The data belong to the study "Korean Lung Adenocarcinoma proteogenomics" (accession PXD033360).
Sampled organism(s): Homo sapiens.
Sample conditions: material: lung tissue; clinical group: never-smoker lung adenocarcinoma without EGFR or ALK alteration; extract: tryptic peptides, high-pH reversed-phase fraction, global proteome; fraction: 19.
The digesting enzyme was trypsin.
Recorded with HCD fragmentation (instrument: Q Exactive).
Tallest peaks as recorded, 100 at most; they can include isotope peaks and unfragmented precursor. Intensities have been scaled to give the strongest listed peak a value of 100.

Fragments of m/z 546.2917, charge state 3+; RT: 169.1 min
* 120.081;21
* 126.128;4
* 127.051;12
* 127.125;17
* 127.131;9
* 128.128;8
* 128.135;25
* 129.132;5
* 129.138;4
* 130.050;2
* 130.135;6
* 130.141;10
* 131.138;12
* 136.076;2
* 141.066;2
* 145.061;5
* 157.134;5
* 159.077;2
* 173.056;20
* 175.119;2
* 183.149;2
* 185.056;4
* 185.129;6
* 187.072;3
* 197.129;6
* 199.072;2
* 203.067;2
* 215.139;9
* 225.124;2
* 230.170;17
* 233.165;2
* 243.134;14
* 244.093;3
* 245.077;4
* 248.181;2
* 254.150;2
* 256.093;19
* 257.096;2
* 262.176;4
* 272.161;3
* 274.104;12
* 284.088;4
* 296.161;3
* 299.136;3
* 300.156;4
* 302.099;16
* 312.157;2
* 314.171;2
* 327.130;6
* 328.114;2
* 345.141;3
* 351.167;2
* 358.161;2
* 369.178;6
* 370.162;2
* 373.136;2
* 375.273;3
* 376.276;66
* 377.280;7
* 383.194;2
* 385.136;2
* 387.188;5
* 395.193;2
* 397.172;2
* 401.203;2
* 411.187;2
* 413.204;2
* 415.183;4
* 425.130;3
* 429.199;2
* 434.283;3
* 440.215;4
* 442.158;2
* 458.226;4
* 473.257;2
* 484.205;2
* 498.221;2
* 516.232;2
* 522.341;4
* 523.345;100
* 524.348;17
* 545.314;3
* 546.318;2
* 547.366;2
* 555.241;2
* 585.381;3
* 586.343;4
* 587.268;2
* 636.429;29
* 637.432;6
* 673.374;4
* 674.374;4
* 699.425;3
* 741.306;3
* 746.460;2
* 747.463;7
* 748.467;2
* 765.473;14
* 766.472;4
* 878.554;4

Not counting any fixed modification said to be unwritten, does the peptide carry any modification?
Yes, this peptide has a TMT 6/10/11-plex tag on K13.

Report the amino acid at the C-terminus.
Lysine, written K.

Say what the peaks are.
376.276: y1+ +K[TMT6plex]
523.345: y2+ +F
262.176: y2++
636.429: y3+ +I
765.473: y4+ +E
878.554: y5+ +L
173.056: b2+ +GD
302.099: b3+ +E
415.183: b4+ +L
747.463: y4-H2O+
284.088: b3-H2O+
397.172: b4-H2O+
741.306: b8-H2O+
145.061: a2+
274.104: a3+
387.188: a4+
141.066: int. SA-H2O
157.134: int. LA-CO
159.077: int. SA
185.056: int. DS-H2O
185.129: int. LA
187.072: int. AD
203.067: int. DS
215.139: int. EL-CO
225.124: int. EL-H2O
243.134: int. EL
245.077: int. DE
254.150: int. SAL-H2O
272.161: int. SAL
296.161: int. ELA-H2O
300.156: int. LAD
314.171: int. ELA
345.141: int. ADSA
358.161: int. DEL
401.203: int. SALE
429.199: int. DELA
120.081: imm. F
230.170: intact tag
126.128: reporter ion
127.125: reporter ion
127.131: reporter ion
128.128: reporter ion
128.135: reporter ion
129.132: reporter ion
129.138: reporter ion
130.135: reporter ion
130.141: reporter ion
131.138: reporter ion
377.280: y1+ isotope
524.348: y2+ isotope
637.432: y3+ isotope
748.467: y4-H2O+ isotope
766.472: y4+ isotope

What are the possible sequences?
GDELADSALEIFK[TMT6plex]
ID confidence: high
Close rivals: n/a

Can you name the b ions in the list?
b2, b3 and b4.

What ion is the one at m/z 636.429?
You are looking at y3+ at m/z 636.429, which corresponds to the last 3 residues (IFK), charge 1+.

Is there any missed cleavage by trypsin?
It has none.

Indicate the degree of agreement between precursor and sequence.
theoretical_mz=546.2926; error=-1.6 ppm.